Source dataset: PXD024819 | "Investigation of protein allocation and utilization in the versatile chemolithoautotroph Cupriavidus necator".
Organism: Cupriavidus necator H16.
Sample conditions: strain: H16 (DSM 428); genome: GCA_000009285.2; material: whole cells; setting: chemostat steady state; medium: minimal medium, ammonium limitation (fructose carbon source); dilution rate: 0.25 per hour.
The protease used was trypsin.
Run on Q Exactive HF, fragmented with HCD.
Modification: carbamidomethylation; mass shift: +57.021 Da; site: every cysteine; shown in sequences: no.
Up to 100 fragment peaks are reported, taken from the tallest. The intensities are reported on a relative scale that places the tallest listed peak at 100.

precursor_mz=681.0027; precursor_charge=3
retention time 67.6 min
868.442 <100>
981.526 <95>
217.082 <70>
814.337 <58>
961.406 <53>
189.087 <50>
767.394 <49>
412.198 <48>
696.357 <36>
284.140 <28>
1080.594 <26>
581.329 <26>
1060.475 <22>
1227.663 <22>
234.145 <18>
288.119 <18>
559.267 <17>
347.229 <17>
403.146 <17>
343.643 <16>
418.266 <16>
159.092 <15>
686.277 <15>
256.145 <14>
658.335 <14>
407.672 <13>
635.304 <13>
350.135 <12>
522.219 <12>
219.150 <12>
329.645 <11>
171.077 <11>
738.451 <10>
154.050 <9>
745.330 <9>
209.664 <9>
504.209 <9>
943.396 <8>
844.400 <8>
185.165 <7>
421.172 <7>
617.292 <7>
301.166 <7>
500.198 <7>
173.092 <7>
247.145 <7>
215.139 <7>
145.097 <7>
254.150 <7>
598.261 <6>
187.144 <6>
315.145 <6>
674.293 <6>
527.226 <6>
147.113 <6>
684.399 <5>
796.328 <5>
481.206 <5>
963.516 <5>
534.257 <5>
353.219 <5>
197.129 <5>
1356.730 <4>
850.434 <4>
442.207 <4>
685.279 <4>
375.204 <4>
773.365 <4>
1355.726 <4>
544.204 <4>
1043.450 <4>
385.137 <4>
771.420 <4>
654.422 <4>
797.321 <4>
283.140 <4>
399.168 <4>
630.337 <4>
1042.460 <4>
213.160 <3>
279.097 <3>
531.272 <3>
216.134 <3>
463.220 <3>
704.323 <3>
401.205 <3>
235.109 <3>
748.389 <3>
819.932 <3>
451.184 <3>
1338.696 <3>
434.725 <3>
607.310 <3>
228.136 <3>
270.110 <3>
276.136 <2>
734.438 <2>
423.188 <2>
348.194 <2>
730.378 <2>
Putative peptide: SEADPWQFVITADYALSK
Posterior probability: 99%
Chemical formula: C94H137N21O30 | Theoretical neutral mass: 2039.9840 Da | Precursor error: +1.1 ppm | Intensity explained: 82% | Protein match: Porin (H16_A3402, Q0K6A1) | Species: Cupriavidus necator | Neutral mass: 2039.986 Da
Assigned peaks:
145.097	internal TA-28
147.113	y1
159.092	imm W
173.092	internal TA
185.165	internal VI-28
187.144	internal IT-28
189.087	a2
197.129	internal IT-18
213.160	internal VI
215.139	internal IT
216.134	y2-18
217.082	b2
219.150	internal FV-28
234.145	y2
235.109	internal YA
247.145	internal FV
256.145	internal PW-28
270.110	b3-18
276.136	internal QF
279.097	internal DY
284.140	internal PW
288.119	b3
315.145	internal WQ
347.229	y3
348.194	internal YAL
350.135	internal ADY
375.204	internal QFV
385.137	b4-18
399.168	internal DPW
401.205	internal ITAD
403.146	b4
412.198	internal PWQ
418.266	y4
421.172	internal ADYA
434.725	y8(2+)
451.184	internal TADY
463.220	internal DYAL
500.198	b5
527.226	internal DPWQ
559.267	internal PWQF
581.329	y5
658.335	internal PWQFV
686.277	b6
696.357	y6
767.394	y7
771.420	internal PWQFVI
796.328	b7-18
814.337	b7
819.932	y14(2+)
850.434	y8-18
868.442	y8
943.396	b8-18
961.406	b8
963.516	y9-18
981.526	y9
1042.460	b9-18
1043.450	b9-17
1060.475	b9
1080.594	y10
1227.663	y11
1338.696	y12-17
1355.726	y12
1356.730	y12 isotope